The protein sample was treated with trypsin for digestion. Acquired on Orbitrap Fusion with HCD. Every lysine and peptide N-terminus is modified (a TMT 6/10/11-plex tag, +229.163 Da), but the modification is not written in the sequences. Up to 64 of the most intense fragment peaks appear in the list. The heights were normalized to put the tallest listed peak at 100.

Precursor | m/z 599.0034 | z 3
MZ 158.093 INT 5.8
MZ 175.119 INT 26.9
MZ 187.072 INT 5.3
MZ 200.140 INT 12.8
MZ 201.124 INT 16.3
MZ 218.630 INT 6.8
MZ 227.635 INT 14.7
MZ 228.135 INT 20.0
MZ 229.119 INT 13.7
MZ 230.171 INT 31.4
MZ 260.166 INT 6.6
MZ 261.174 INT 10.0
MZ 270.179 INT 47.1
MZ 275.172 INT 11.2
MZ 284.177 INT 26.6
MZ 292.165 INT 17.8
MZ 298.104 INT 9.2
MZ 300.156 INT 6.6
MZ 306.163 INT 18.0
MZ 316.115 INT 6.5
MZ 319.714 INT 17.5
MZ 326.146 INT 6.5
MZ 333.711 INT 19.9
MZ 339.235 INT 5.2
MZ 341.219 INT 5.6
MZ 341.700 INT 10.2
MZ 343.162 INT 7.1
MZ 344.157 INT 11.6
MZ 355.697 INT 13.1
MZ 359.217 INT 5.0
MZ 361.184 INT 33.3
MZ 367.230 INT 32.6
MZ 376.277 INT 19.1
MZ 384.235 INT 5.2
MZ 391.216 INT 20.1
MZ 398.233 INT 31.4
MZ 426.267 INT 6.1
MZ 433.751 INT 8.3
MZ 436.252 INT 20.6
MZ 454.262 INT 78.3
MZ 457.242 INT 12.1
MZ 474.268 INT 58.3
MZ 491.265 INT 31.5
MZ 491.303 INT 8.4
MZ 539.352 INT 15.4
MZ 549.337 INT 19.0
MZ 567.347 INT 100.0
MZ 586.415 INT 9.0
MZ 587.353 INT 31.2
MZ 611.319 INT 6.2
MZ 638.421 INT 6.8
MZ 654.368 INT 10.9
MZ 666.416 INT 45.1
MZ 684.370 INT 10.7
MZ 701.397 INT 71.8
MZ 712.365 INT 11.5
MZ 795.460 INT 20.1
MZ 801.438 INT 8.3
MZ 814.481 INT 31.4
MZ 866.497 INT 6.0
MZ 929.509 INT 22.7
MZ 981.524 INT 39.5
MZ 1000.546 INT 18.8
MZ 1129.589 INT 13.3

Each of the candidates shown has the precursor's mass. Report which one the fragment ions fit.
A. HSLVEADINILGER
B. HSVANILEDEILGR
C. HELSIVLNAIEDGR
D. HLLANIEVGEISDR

It's A: HSLVEADINILGER.

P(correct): 99%
Fragment assignments:
y_1-NH3: 158.093
y_1: 175.119
AD internal: 187.072
IN-CO internal: 200.140
SL internal: 201.124
b_2-H2O 2+: 218.630
b_2 2+: 227.635
IN internal: 228.135
VE internal: 229.119
cleaved tag: 230.171
b_3-H2O 2+: 275.172
b_3 2+: 284.177
EAD-H2O internal: 298.104
VEA internal: 300.156
EAD internal: 316.115
b_4 2+: 333.711
a_1: 339.235
INI internal: 341.219
DIN internal: 343.162
y_3-NH3: 344.157
y_3: 361.184
b_1: 367.230
b_5 2+: 398.233
a_2: 426.267
b_6 2+: 433.751
b_2-H2O: 436.252
b_2: 454.262
y_4-NH3: 457.242
y_4: 474.268
b_7 2+: 491.265
a_3: 539.352
b_3-H2O: 549.337
b_3: 567.347
y_5: 587.353
a_4: 638.421
b_4: 666.416
y_6-NH3: 684.370
y_6: 701.397
b_5: 795.460
y_7: 814.481
b_6: 866.497
y_8: 929.509
b_7: 981.524
y_9: 1000.546
y_10: 1129.589